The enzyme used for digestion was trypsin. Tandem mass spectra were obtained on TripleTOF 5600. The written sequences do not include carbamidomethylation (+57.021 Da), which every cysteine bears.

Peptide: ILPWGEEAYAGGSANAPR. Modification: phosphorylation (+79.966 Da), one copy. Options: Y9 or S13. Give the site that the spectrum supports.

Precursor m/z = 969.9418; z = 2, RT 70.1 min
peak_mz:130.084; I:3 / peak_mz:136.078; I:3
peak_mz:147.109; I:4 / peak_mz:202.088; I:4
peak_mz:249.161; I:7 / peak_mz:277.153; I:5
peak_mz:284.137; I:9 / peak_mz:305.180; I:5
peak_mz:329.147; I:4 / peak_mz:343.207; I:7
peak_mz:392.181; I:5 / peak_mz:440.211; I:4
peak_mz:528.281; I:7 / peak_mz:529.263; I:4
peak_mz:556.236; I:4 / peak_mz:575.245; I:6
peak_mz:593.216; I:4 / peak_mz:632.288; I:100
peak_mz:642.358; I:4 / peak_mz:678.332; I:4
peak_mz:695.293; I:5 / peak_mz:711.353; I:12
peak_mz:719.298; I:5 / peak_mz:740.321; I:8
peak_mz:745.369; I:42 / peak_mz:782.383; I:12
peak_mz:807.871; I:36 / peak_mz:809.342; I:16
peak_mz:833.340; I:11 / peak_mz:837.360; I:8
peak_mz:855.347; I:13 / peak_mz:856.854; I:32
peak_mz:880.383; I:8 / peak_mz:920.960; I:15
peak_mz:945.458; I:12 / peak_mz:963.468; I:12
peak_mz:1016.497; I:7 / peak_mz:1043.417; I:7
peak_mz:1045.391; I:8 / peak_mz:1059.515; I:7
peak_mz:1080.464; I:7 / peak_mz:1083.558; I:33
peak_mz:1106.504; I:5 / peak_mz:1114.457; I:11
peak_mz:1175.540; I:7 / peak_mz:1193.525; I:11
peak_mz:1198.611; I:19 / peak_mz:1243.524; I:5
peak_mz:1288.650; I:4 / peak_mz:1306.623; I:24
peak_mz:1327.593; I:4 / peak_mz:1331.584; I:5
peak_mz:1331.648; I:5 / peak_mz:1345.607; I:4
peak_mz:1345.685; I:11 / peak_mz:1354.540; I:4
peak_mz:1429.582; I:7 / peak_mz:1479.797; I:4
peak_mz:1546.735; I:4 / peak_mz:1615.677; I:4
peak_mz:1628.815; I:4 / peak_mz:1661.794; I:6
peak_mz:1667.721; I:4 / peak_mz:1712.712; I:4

The modification is on S13: ILPWGEEAYAGGS(ph)ANAPR. With the modification on S13 there is a fit to y8 at 809.342, y9 at 880.383 and b9 at 1059.515; with it on Y9 there is not.

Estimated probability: 99%
What each peak is:
343.21	y3
528.28	y5
695.29	y6
809.34	y8
880.38	y9
1043.42	y10
1114.46	y11
1243.52	y12
1429.58	y14
1615.68	y15
1712.71	y16
856.85	y16++
1059.52	b9
1667.72	b16
711.35	y8-H3PO4
782.38	y9-H3PO4
945.46	y10-H3PO4
1016.50	y11-H3PO4
1354.54	y13-H2O
1331.58	y14-H3PO4
807.87	y16-H3PO4++
920.96	precursor-H3PO4++
136.08	imm. Y